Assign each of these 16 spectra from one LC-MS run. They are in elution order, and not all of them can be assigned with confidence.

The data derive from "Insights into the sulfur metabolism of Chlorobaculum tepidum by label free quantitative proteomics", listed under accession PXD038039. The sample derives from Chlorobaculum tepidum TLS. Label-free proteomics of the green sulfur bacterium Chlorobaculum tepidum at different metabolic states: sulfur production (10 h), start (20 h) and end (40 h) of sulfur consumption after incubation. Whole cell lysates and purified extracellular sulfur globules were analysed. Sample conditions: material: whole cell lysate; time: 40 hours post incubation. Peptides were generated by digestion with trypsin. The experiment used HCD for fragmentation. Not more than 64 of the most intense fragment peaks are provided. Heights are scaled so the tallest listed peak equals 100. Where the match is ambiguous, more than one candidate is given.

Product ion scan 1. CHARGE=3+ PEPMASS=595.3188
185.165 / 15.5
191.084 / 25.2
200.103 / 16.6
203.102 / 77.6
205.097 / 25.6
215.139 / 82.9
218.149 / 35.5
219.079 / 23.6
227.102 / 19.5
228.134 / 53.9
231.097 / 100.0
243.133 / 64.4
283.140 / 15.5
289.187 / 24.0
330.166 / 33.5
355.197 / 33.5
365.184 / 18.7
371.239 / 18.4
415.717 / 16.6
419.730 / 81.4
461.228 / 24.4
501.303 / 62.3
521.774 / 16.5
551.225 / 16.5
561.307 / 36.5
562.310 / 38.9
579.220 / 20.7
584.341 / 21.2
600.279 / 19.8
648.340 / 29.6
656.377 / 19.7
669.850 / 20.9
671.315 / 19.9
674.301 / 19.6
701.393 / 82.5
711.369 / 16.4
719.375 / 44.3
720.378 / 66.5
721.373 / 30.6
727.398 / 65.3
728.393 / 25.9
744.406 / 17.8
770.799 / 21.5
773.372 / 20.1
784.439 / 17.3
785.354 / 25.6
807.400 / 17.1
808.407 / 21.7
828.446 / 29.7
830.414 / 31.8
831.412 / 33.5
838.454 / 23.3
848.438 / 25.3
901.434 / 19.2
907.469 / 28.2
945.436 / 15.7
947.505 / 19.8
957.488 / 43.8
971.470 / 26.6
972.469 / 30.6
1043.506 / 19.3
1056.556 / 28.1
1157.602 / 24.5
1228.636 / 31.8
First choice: not identified

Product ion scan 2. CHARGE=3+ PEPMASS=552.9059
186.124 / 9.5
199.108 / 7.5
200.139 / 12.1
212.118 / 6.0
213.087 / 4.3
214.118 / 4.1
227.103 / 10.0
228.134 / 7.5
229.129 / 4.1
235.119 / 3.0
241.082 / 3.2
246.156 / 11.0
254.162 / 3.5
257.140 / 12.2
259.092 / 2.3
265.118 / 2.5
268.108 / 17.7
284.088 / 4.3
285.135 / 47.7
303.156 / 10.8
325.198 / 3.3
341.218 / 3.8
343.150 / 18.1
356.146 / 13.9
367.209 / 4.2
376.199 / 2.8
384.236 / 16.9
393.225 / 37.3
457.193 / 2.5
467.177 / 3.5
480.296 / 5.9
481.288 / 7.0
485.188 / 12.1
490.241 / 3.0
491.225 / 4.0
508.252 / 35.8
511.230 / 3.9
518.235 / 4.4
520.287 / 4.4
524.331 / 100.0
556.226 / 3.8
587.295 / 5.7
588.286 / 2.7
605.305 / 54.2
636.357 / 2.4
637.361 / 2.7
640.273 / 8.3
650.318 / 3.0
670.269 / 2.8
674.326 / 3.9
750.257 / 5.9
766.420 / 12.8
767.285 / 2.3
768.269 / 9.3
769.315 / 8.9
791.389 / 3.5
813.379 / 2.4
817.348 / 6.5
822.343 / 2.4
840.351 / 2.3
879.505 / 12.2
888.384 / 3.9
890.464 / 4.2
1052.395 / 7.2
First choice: unassigned

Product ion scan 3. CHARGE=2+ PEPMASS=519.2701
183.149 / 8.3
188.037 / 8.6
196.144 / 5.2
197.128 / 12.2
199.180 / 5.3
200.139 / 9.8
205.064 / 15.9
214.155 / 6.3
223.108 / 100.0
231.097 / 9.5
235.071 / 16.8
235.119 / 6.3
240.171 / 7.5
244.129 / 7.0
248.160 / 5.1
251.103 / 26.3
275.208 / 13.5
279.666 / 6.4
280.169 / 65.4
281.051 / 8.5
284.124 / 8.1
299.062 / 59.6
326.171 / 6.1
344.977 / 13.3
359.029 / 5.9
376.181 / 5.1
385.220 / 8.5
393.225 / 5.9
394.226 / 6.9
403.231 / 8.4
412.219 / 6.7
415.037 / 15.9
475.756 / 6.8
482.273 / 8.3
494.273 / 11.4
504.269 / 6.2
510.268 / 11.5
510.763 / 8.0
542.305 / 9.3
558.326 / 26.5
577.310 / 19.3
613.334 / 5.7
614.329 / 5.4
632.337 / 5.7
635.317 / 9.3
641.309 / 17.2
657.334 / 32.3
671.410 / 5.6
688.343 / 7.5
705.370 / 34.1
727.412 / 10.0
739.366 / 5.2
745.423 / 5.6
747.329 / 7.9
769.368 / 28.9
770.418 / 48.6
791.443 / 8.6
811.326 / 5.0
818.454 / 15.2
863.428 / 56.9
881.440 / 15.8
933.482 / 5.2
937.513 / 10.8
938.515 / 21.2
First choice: SYLDRLDR (70%)
Explained peaks: 223.11 is a2, 251.10 is b2, 280.17 is y4(2+), 385.22 is y3-18, 394.23 is y6(2+), 403.23 is y3, 475.76 is y7(2+), 510.27 is parent-18(2+), 510.76 is parent-17(2+), 542.31 is y4-17, 635.32 is b5, 657.33 is y5-17, 770.42 is y6-17, 863.43 is b7, 933.48 is y7-17
Probably mixed in: GPIQM[Oxidation]TFAR/2 at m/z 518.77, with 393.23 is y3, 494.27 is y4, 641.31 is y5, 769.37 is y6

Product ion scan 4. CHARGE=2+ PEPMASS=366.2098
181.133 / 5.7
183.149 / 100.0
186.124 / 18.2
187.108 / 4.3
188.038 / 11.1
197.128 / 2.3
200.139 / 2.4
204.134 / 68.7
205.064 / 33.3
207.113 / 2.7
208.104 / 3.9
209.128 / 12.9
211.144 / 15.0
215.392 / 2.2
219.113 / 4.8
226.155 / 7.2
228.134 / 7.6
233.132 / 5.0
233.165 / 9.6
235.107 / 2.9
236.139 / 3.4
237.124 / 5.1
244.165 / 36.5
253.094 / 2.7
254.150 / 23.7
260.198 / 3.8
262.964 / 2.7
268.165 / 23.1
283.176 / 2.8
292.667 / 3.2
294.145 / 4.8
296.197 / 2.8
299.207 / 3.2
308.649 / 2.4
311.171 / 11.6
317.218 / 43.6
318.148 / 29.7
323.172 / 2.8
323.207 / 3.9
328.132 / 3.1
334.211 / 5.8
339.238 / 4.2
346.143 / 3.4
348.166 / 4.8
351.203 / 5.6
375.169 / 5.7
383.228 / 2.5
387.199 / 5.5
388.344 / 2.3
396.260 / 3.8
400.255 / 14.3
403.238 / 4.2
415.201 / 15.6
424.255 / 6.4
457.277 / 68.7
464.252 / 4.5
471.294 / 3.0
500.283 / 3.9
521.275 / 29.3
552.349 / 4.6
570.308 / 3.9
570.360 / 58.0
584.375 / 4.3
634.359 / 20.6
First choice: not identified

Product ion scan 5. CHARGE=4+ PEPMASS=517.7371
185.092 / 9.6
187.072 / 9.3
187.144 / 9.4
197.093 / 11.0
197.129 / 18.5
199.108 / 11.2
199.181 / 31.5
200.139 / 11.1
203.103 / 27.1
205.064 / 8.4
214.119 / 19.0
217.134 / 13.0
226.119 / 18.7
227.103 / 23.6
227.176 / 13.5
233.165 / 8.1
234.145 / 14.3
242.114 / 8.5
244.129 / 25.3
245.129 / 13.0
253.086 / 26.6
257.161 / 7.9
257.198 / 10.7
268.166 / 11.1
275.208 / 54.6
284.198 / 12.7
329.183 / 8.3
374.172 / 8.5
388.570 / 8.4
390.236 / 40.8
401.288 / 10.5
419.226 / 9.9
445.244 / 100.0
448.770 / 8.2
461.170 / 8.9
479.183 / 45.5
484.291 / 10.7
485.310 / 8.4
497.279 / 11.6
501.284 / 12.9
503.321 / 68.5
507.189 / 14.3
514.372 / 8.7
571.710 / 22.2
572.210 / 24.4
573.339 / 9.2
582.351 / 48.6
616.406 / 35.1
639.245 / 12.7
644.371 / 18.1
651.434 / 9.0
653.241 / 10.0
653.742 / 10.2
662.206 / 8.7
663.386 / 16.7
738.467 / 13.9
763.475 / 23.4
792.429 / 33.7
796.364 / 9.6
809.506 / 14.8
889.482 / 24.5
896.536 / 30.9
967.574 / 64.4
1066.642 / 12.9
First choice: unassigned

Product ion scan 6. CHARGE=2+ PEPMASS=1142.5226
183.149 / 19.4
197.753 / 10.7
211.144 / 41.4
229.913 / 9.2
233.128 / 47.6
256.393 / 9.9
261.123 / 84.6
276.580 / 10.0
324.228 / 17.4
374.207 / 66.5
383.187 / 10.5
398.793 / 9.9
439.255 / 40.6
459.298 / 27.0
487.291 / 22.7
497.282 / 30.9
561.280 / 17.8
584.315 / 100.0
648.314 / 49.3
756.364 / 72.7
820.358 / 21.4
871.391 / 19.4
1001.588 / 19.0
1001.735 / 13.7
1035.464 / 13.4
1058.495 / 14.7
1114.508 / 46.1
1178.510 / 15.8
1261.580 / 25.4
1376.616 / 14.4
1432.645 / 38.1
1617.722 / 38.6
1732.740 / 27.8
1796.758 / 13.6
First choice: no reliable match

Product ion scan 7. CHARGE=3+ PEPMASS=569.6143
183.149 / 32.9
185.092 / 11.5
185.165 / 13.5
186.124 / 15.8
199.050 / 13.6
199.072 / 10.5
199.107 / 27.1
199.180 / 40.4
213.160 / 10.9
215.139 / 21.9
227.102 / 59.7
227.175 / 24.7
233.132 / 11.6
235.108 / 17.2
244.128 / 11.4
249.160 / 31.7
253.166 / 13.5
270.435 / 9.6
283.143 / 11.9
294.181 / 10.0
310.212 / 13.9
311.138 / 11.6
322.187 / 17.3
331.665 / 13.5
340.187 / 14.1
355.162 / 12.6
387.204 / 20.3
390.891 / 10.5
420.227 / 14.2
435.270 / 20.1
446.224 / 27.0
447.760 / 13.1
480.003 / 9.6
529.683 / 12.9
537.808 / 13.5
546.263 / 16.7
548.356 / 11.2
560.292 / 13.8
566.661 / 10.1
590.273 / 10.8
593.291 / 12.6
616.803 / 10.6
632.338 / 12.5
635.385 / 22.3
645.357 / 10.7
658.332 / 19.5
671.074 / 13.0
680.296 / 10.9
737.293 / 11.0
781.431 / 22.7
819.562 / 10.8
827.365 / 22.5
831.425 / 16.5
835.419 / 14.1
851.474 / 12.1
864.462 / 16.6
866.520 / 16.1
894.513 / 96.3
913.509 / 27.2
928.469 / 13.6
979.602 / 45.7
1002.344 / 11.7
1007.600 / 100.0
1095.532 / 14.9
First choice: no reliable match

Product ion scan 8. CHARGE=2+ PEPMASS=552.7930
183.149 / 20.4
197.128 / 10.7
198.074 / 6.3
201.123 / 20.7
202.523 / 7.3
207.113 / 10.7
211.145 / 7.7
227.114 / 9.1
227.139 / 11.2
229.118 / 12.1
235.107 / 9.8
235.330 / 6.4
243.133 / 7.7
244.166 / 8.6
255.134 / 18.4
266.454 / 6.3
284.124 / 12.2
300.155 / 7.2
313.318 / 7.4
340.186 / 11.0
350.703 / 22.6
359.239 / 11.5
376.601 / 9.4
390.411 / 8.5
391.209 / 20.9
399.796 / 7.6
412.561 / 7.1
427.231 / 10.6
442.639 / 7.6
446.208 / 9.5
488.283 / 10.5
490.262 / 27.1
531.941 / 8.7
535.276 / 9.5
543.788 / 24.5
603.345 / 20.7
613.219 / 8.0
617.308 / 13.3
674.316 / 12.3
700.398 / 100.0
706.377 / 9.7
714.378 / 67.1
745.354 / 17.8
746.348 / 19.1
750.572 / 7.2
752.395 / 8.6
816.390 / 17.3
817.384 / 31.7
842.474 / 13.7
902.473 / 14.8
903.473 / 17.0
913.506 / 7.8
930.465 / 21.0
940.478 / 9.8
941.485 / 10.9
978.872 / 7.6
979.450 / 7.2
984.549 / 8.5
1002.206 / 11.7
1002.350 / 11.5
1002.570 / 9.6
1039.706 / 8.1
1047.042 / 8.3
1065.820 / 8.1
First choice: NSTASREALR (40%)
Explained peaks: 359.24 is y3, 488.28 is y4, 543.79 is parent-18(2+), 617.31 is b6, 714.38 is y6-17, 746.35 is b7, 817.38 is b8, 902.47 is a9, 930.47 is b9
Probably mixed in: DLAM[Oxidation]QVAAAAPIEVSR/3 at m/z 553.29, with 229.12 is b2, 300.16 is b3, 490.26 is y4, 603.35 is y5, 674.32 is b6, 700.40 is y6, 745.35 is b7, 816.39 is b8, 842.47 is y8, 984.55 is y10

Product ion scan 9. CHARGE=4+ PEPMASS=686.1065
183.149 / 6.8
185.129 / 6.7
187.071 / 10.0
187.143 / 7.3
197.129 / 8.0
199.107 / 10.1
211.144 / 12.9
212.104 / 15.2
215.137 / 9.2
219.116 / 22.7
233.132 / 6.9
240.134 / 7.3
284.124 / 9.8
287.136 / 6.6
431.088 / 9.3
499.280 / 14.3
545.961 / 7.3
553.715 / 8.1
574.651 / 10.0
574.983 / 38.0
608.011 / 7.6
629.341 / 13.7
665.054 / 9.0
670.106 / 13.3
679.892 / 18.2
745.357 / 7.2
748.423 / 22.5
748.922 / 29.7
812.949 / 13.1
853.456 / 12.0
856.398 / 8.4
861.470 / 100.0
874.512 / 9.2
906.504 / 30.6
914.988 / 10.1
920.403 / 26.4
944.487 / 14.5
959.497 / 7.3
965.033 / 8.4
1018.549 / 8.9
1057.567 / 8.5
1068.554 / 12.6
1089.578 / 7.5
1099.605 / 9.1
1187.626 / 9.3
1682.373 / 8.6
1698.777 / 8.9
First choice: no peptide assigned

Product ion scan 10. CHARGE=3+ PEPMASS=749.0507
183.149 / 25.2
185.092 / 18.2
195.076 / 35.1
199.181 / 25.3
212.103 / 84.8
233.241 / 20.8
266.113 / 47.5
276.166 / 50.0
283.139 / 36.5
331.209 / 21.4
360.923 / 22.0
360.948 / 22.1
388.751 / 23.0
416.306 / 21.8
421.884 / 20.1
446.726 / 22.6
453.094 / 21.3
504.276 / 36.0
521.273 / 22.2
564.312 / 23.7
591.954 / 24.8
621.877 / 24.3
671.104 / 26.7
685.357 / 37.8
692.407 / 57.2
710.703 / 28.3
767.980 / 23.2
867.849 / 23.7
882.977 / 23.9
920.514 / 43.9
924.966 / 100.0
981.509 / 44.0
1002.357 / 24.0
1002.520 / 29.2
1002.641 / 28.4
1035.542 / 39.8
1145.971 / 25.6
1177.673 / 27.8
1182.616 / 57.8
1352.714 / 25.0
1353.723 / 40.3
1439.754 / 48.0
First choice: no peptide assigned

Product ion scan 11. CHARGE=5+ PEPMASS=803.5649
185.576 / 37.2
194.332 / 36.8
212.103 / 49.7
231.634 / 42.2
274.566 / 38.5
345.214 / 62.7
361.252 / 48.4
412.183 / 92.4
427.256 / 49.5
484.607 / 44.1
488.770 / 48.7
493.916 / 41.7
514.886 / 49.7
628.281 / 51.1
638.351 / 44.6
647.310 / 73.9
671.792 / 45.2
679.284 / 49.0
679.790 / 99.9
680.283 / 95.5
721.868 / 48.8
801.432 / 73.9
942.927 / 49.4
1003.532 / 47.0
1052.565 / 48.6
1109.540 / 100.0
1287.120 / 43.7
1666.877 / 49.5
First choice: unknown

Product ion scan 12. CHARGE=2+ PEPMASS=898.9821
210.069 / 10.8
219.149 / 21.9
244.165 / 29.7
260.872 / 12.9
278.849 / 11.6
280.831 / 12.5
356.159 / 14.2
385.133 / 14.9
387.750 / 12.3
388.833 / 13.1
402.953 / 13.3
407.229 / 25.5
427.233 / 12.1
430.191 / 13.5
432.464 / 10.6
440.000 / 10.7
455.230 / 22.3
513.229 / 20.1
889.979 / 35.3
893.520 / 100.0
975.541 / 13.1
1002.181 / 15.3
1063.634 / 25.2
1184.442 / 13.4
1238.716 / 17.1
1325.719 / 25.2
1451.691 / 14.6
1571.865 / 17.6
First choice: QPFVFDGIPSPPLVAGR (80%)
Explained peaks: 356.16 is b3-17, 455.23 is b4-17, 889.98 is parent-18(2+), 893.52 is y9, 1063.63 is y11, 1325.72 is y13, 1571.87 is y15

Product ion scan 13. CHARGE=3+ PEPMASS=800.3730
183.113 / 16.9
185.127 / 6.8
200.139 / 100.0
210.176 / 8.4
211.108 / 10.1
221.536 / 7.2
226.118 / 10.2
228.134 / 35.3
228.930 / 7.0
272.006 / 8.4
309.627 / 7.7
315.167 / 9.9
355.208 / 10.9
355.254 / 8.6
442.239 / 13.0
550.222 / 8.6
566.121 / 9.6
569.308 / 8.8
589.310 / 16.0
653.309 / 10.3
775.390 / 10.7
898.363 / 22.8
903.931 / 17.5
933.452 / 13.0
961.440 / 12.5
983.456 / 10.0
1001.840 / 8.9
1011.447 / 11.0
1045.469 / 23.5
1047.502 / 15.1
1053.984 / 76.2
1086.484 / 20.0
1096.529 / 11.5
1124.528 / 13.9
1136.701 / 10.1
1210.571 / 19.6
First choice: not identified

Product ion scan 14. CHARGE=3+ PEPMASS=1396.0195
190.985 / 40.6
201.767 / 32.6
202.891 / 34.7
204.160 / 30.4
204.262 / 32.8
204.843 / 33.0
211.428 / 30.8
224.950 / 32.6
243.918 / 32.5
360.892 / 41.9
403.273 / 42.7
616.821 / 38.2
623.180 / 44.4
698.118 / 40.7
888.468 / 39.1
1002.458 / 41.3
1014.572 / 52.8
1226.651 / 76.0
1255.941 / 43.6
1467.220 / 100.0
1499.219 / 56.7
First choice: unknown

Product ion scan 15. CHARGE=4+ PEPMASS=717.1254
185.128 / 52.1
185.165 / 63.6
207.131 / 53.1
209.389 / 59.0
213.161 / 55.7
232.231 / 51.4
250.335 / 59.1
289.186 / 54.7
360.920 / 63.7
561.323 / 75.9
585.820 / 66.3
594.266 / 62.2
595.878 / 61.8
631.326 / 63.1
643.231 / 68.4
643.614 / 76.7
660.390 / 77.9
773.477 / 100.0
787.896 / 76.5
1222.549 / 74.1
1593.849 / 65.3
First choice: no peptide assigned

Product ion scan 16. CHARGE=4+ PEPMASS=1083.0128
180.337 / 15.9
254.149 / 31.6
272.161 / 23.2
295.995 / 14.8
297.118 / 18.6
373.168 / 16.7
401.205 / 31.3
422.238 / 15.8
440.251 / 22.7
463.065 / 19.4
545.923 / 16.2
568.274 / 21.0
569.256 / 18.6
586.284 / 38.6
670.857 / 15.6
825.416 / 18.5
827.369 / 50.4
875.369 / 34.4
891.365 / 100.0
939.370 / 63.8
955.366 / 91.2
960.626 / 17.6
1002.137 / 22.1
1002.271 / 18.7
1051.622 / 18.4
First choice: unidentified